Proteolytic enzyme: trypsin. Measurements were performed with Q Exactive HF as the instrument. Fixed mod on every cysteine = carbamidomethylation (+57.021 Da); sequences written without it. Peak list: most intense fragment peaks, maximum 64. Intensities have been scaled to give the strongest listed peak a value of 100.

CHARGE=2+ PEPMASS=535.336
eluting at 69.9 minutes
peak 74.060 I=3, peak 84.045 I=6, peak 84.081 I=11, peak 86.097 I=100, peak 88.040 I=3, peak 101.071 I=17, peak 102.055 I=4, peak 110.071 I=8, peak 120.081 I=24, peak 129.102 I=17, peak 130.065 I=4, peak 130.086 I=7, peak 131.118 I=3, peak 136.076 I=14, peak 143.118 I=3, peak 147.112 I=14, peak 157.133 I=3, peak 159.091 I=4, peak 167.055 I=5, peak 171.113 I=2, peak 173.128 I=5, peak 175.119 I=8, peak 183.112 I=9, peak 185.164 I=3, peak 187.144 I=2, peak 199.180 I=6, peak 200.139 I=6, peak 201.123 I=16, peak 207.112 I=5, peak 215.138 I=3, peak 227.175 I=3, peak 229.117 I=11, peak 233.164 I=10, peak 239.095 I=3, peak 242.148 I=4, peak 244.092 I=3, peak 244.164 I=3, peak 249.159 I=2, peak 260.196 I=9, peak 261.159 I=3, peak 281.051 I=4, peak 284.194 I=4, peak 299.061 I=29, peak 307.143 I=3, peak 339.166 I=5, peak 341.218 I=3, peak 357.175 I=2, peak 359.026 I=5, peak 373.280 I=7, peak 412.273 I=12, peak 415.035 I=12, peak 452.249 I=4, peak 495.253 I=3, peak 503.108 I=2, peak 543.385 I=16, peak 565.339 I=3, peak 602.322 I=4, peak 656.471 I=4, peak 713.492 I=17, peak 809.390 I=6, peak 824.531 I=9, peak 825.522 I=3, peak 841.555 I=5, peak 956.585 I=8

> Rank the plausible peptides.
{"LDQGIGLILK": "99%"}

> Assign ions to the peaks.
{"imm(Q-17)": 84.045, "imm(K-17)": 84.081, "imm(L/I)": 86.097, "imm(D)": 88.040, "imm(Q)": 101.071, "y1-18": 129.102, "y1-17": 130.086, "internal GI-28": 143.118, "y1": 147.112, "internal GI": 171.113, "internal LI-28": 199.180, "a2": 201.123, "internal LI": 227.175, "b2": 229.117, "internal DQ": 244.092, "y2": 260.196, "internal IGL": 284.194, "b3-18": 339.166, "internal GIGL": 341.218, "b3": 357.175, "y3": 373.280, "y5": 543.385, "y6": 656.471, "y7": 713.492, "y8-17": 824.531, "y8": 841.555, "y9": 956.585}

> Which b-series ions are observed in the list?
b2 and b3.

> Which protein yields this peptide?
N-sulfoglucosamine sulfohydrolase (100119668, A0A7M7GF08), residues 249 to 258.

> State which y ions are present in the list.
y1, y2, y3, y5, y6, y7, y8 and y9.

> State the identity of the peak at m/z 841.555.
Ion y8 is the peak at m/z 841.555: the last 8 residues (QGIGLILK), charge 1+.